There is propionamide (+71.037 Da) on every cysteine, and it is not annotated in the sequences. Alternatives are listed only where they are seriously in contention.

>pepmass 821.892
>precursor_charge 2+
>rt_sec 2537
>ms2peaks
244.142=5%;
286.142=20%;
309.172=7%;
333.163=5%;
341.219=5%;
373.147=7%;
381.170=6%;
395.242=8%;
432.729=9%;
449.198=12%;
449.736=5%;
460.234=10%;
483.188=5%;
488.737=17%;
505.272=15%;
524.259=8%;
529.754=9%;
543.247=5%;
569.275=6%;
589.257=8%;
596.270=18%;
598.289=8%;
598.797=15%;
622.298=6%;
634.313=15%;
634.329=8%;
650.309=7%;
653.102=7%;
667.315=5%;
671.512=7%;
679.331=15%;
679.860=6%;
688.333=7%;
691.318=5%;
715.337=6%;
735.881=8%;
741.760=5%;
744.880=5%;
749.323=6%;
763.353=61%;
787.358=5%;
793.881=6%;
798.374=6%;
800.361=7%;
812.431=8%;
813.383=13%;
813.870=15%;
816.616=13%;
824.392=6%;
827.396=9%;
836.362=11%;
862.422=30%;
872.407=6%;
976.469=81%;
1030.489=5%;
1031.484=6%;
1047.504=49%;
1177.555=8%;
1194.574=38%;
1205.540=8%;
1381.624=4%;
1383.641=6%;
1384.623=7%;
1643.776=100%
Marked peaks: 976.469 (y(8)) | 763.353 (y(6)) | 1047.504 (y(9)) | 1194.574 (y(10)) | 862.422 (y(7)) | 286.142 (b(3)) | 596.270 (b(5)) | 488.737 (y(8)^2) | 634.313 (y(5)) | 679.331 (y(11)^2) | 505.272 (y(4)) | 813.383 (parent-17^2) | 449.198 (b(4)) | 524.259 (y(9)^2) | 1177.555 (y(10)-17) | 1031.484 (y(9)-17 13C) | 244.142 (y(2)-18) | 667.315 (b(6)) | 691.318 (b(12)^2) | 1030.489 (y(9)-17) | 1381.624 (b(12))
Ranked matches:
- GDLYFANVEEKDSR [99%]
Monoisotopic mass: 1641.7635 Da
Share of listed intensity explained: 51%
Bonds covered: 9 of 13
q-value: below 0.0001
From protein: Neural cell adhesion molecule L1-like protein (CHL1, O00533)
Location: 186-199
Organism: Homo sapiens
Neutral mass: 1641.769 Da

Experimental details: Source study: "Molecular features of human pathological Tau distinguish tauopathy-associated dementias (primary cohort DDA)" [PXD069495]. Derived from Homo sapiens. The sample: material: cerebral cortex; clinical group: chronic traumatic encephalopathy; extract: sarkosyl-insoluble fraction. The enzyme used for digestion was trypsin. Spectrometer: timsTOF Pro.